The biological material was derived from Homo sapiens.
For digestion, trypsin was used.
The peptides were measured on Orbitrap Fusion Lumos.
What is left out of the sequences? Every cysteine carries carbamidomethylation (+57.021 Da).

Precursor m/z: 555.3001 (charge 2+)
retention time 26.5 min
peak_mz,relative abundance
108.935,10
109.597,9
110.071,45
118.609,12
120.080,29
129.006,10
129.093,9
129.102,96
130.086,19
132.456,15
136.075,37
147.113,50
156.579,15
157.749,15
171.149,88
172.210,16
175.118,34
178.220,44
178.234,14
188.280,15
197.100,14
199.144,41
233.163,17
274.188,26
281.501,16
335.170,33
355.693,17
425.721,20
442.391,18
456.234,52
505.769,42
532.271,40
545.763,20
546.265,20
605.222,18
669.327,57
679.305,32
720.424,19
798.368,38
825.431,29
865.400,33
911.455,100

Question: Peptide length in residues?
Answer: Residue count: 9.

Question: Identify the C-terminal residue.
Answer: Residue: arginine (R).

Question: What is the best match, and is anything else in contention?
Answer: VVLEHEEVR
Estimated confidence: 99%

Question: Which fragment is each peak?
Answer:
| m/z | ion |
|---|---|
| 175.118 | y(1)+ |
| 274.188 | y(2)+ |
| 532.271 | y(4)+ |
| 669.327 | y(5)+ |
| 335.170 | y(5)++ |
| 798.368 | y(6)+ |
| 911.455 | y(7)+ |
| 456.234 | y(7)++ |
| 505.769 | y(8)++ |
| 199.144 | b(2)+ |
| 171.149 | a(2)+ |
| 110.071 | immonium H |

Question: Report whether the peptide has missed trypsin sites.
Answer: No.

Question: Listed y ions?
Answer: y1, y2, y4, y5, y6, y7 and y8.

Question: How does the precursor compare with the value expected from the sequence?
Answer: Expected m/z 555.3011; deviation -1.8 ppm.

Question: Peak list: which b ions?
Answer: b2.